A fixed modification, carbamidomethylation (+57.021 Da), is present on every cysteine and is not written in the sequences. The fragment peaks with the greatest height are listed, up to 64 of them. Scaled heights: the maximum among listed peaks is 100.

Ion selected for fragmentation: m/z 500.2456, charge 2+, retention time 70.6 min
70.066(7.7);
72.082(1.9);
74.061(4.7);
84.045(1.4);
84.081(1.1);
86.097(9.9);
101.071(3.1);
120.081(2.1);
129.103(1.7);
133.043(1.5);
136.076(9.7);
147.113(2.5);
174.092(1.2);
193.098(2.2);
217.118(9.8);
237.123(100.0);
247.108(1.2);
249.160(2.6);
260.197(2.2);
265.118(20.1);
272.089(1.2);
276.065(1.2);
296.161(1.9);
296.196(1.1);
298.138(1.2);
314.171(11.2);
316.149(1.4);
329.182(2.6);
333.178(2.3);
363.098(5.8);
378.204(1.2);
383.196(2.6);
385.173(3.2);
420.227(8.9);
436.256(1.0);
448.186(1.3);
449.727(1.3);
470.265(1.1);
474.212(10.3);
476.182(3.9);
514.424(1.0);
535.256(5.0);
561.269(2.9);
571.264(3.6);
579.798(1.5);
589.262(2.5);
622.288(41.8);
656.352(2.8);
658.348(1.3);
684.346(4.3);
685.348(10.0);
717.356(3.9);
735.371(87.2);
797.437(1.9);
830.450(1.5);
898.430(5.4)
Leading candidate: TYLSDCLK
Estimated probability: 0.99
Modifications: only the fixed ones
Error: +2.4 ppm
Bond coverage: 7 of 7
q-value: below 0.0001
Measured neutral mass: 998.477 Da
Residues the ladder does not order: none
Identified fragments: 147.113 -> y_1, 260.197 -> y_2, 420.227 -> y_3, 535.256 -> y_4, 622.288 -> y_5, 735.371 -> y_6, 898.430 -> y_7, 265.118 -> b_2, 378.204 -> b_3, 129.103 -> y_1-H2O, 717.356 -> y_6-H2O, 247.108 -> b_2-H2O, 74.061 -> a_1, 237.123 -> a_2, 276.065 -> internal DC, 298.138 -> internal LSD-H2O, 316.149 -> internal LSD, 363.098 -> internal SDC, 476.182 -> internal LSDC, 84.081 -> imm K-NH3, 86.097 -> imm L/I, 133.043 -> imm C(cam), 136.076 -> imm Y

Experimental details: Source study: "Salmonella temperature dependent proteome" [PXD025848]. Organism(s): Salmonella enterica subsp. enterica serovar Typhimurium str. 14028S. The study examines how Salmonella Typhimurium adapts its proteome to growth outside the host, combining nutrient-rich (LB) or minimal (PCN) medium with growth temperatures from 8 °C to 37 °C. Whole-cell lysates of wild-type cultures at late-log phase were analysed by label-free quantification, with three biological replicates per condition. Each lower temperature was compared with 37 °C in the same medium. Sample details: strain: 14028s (NCTC 12023); genotype: wild type; material: whole cell lysate; treatment: growth temperature 20 °C; medium: LB medium. Peptides were generated by digestion with trypsin. Which instrument? Q Exactive.